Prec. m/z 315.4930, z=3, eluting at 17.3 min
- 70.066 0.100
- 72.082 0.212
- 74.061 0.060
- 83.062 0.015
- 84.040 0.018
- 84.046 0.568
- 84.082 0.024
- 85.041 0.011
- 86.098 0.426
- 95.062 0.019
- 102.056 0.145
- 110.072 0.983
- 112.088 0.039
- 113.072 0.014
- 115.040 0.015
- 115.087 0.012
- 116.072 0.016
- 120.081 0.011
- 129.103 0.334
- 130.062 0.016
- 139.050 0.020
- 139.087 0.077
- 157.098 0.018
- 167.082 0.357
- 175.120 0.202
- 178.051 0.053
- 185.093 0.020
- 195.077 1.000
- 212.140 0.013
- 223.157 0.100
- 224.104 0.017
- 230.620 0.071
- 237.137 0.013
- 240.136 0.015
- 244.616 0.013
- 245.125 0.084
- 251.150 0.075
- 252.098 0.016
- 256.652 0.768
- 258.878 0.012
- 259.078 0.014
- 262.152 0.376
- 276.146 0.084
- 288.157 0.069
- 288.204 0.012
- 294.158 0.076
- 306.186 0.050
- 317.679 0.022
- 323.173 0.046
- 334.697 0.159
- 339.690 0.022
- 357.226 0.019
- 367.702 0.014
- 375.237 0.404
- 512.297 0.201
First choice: EM(ox)GVHISR
How sure: 99%
PTMs: oxidation on M2; Mass error: +2.8 ppm; Explained intensity: 70%; Bonds covered: 6 of 7; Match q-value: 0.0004; Source protein: Arf-GAP with SH3 domain, ANK repeat and PH domain-containing protein 1 (ASAP1, Q9ULH1); Protein's organism: Homo sapiens; Precursor neutral mass: 943.457 Da; Residues the ladder does not order: E1-M2
What each peak is: 110.072 [imm. H]; 256.652 [y4^2]; 84.046 [imm. E-18]; 86.098 [imm. L/I]; 375.237 [y3]; 262.152 [y2]; 129.103 [int GV-28]; 72.082 [imm. V]; 175.120 [y1]; 512.297 [y4]; 334.697 [y6^2]; 102.056 [a1]; 223.157 [int HI-28]; 245.125 [y2-17]; 294.158 [prec-64^3]; 251.150 [int HI]; 306.186 [y5^2]; 112.088 [imm. R-17]; 357.226 [y3-18]; 157.098 [int GV]; 259.078 [b2-18]; 237.137 [int VH]

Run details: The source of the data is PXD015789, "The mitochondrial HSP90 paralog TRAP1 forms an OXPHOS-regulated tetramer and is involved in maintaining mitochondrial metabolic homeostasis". The sample under study is from Homo sapiens. Recorded for this sample: strain: HEK293T; material: mitochondrial lysate pull-down; treatment: bait: TRAP1 E115A/R402A (low ATPase). The protease used was trypsin. Mass spectrometer Q Exactive, fragmentation HCD.